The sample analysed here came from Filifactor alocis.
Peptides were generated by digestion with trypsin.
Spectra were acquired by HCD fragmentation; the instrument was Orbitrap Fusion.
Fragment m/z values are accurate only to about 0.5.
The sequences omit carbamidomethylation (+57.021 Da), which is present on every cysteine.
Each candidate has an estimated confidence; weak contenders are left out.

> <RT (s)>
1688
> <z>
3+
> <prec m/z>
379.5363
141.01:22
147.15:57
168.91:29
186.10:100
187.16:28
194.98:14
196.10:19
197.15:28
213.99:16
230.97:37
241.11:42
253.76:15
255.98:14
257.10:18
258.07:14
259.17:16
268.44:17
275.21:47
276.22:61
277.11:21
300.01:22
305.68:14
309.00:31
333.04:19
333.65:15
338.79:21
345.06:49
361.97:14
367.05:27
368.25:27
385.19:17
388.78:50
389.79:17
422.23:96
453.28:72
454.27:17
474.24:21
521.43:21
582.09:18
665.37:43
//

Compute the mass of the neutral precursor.
1135.587 Da, where the mass equals 3 times (m/z − 1.00728).

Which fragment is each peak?
147.15 = y1, 186.10 = a2, 196.10 = b2-H2O, 197.15 = b2-NH3, 275.21 = y2, 309.00 = b6++ or y8+++, 422.23 = y3, 521.43 = y4, 665.37 = y6

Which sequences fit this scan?
NVEEGSVFKK
How sure: high, 99%

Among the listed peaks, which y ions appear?
y1, y2, y3, y4 and y6.